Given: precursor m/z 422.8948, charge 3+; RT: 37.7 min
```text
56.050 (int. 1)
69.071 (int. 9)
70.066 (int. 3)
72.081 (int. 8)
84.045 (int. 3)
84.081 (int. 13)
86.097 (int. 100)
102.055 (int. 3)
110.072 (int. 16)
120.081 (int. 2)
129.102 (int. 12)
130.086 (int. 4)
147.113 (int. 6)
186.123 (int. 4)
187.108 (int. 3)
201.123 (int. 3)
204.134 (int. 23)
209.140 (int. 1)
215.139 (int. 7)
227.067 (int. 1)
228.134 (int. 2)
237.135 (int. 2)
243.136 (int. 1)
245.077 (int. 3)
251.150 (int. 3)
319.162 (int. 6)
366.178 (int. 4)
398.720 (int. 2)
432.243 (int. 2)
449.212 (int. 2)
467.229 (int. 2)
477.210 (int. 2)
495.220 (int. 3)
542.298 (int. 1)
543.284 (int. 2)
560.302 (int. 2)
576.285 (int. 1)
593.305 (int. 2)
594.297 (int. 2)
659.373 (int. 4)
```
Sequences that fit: {"IEDLHVQIDGK": "99%"}
Modifications: none; Share of listed intensity explained: 89%; Cleavages seen: 8 of 10; Stretches of unproven order: I1-E2, D3-L4
Fragment assignments: {"immonium V": 72.081, "immonium E-H2O": 84.045, "immonium K-NH3": 84.081, "immonium L/I": 86.097, "immonium E": 102.055, "immonium H": 110.072, "y_1-H2O": 129.102, "y_1-NH3": 130.086, "y_1": 147.113, "y_2-H2O": 186.123, "y_2-NH3": 187.108, "y_2": 204.134, "internal HV-CO": 209.140, "a_2": 215.139, "internal ED-H2O": 227.067, "internal VQ": 228.134, "internal HV": 237.135, "b_2": 243.136, "internal ED": 245.077, "internal LH": 251.150, "y_3": 319.162, "internal DLH": 366.178, "y_7(2+)": 398.720, "y_4": 432.243, "internal EDLH": 495.220, "y_5-H2O": 542.298, "y_5-NH3": 543.284, "y_5": 560.302, "y_6": 659.373}

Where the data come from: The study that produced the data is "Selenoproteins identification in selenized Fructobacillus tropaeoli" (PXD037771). Organism of origin: Fructobacillus tropaeoli. Recorded for this sample: strain: CRL 2034; material: cell-free extract; medium: MRSf; time: 24 h growth; extract: size-exclusion chromatography selenium peak fraction, trypsin digest. Enzymatic digestion was performed using trypsin. Peptides were fragmented with HCD and the spectra were recorded on Q Exactive HF.